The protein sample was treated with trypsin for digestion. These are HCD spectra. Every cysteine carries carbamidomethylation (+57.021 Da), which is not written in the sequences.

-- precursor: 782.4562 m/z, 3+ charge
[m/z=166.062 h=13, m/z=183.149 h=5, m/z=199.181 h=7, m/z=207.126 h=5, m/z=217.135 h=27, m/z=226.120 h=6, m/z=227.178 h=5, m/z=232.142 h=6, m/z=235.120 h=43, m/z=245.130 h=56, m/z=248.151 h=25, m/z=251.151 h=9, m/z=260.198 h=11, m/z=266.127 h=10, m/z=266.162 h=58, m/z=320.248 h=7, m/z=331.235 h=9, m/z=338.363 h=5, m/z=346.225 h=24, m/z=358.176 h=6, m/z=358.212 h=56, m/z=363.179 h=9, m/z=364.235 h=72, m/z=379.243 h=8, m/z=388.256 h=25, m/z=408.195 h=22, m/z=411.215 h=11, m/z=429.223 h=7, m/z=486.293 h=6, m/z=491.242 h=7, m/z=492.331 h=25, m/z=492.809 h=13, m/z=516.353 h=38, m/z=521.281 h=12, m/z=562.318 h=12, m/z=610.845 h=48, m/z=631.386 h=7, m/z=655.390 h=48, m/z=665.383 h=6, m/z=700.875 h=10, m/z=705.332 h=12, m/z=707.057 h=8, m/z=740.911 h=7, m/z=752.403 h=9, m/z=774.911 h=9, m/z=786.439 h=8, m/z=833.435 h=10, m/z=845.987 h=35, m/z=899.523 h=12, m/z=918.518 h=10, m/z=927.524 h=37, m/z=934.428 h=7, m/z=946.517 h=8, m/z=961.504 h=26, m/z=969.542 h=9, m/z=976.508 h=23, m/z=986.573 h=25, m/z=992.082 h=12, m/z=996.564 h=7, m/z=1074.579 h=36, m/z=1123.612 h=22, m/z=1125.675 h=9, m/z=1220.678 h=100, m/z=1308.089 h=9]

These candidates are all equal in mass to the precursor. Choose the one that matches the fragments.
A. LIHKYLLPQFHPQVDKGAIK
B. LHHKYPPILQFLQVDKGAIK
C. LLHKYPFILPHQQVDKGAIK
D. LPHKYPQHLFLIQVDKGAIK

Option C. The b and y ions that match come to 11 for A, 8 for B, 18 for C and 6 for D.

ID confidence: 99%
Annotation: 199.181: a(2); 207.126: int(PH-CO); 217.135: int(PF-CO); 227.178: b(2); 235.120: int(PH); 245.130: int(PF); 251.151: int(LH); 260.198: y(2); 266.127: int(HQ); 266.162: int(HK); 331.235: y(3); 346.225: b(3)-H2O; 358.212: int(PFI); 363.179: int(PHQ); 364.235: b(3); 388.256: y(4); 408.195: int(YPF); 429.223: int(HKY); 492.331: b(4); 516.353: y(5); 521.281: int(YPFI); 562.318: y(10)^2+; 610.845: y(11)^2+; 631.386: y(6); 655.390: b(5); 705.332: int(PHQQVD); 845.987: y(15)^2+; 899.523: b(7); 918.518: y(16)-H2O^2+; 927.524: y(16)^2+; 969.542: y(9)-NH3; 986.573: y(9); 1123.612: y(10); 1125.675: b(9); 1220.678: y(11)